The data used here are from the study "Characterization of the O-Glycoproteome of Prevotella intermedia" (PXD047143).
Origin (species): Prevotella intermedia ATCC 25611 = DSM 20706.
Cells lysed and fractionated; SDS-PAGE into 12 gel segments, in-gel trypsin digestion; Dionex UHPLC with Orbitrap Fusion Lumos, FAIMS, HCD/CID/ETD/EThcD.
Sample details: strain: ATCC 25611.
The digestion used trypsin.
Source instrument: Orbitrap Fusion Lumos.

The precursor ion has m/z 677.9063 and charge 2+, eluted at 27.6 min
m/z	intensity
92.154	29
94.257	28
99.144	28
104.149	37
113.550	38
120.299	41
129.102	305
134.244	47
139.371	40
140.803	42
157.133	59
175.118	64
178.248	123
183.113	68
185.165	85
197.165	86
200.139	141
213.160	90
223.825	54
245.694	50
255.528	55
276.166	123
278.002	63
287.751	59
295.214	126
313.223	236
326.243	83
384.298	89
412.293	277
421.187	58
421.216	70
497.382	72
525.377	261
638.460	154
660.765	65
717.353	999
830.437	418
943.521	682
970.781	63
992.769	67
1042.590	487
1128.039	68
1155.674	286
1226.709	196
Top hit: KAIVIIPQSETR (99%)
Elemental formula: C60H107N17O18
Calculated monoisotopic mass: 1353.7980 Da
Error: +0.0 ppm
Explained intensity: 76%
Bond coverage: 8 of 11
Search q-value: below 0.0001
Neutral mass: 1353.798 Da
Order not shown by the fragments: P7-E10
Identified fragments: 175.118 = y1, 183.113 = b2-17, 185.165 = int IV-28, 200.139 = b2, 213.160 = int IV, 276.166 = y2, 295.214 = b3-18, 313.223 = b3, 326.243 = int IVI, 384.298 = a4, 412.293 = b4, 497.382 = a5, 525.377 = b5, 638.460 = b6, 717.353 = y6, 830.437 = y7, 943.521 = y8, 1042.590 = y9, 1155.674 = y10, 1226.709 = y11